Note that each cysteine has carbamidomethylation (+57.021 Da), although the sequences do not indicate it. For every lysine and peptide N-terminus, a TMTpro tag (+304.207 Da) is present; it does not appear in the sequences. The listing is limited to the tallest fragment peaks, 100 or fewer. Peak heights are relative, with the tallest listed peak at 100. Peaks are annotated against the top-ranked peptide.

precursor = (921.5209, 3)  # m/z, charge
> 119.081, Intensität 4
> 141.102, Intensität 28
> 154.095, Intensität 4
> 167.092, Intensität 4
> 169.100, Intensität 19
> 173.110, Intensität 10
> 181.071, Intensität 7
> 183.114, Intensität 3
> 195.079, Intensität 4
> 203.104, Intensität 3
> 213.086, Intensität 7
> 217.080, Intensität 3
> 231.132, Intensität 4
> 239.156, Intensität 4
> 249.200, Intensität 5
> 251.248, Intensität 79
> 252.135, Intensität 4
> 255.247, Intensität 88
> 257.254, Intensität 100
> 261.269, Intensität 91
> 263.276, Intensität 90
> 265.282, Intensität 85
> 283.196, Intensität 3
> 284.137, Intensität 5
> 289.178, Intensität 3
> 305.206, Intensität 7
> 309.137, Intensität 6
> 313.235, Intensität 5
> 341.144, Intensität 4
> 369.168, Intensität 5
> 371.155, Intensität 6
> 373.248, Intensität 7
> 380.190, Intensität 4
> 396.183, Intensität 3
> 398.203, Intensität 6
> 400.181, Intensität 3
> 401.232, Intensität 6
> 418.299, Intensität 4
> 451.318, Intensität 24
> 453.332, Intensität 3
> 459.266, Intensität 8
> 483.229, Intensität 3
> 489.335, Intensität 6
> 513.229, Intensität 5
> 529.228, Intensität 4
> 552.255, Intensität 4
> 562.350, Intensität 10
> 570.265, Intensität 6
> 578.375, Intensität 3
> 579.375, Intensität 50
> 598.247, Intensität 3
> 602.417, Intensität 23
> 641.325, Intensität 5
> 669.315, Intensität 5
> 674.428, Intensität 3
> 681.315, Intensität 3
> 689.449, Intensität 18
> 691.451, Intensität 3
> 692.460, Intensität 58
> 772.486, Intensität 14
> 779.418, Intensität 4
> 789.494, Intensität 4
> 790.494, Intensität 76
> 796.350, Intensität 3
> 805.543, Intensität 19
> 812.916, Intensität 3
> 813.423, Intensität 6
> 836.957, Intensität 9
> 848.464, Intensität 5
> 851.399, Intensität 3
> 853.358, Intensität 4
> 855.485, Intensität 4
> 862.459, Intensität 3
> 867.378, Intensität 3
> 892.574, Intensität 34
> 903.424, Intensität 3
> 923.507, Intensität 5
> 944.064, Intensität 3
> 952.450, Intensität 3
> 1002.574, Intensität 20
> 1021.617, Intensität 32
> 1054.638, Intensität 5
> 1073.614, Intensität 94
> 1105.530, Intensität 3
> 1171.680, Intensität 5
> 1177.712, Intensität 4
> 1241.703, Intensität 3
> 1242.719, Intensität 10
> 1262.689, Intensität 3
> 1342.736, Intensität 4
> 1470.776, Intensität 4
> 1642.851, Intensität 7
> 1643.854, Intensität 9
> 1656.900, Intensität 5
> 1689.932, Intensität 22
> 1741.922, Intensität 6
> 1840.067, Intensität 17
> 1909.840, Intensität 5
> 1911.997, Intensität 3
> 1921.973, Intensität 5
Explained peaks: 451.32: y1 | 579.38: y2 | 692.46: y3 | 805.54: y4 | 892.57: y5 | 1021.62: y6 | 1177.71: y8 | 1689.93: y13 | 418.30: b1 | 489.34: b2 | 602.42: b3 | 689.45: b4 | 790.49: b5 | 1002.57: b7 | 1073.61: b8 | 1241.70: b10 | 1342.74: b11 | 1642.85: b14 | 1741.92: b15 | 562.35: y2-17 | 836.96: y13-17^2 | 772.49: b5-18 | 398.20: PATQ internal | 400.18: QDGV internal | 513.23: PATQD internal | 1643.85: b14 isotope
Likeliest peptide: LAISTPDAPATQDGVESLLQK (prob. 0.99)
Modified residues: only the fixed ones
Mass error: +1.8 ppm
Share of listed intensity explained: 39%
Bond coverage: 17 of 20
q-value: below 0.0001
Precursor neutral mass: 2761.541 Da
Order not fixed by the main ion series: P6-D7, P9-A10, Q12-D13

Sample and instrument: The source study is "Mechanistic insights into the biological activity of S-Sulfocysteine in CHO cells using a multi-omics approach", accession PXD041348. In terms of species, the sample is from Cricetulus griseus. Recorded for this sample: run type: fraction series; strain: CHO-K1 GS; material: cells; extract: tryptic peptides, high pH reversed-phase fraction; fraction: fraction 3. The protease used was trypsin. Run on timsTOF Pro.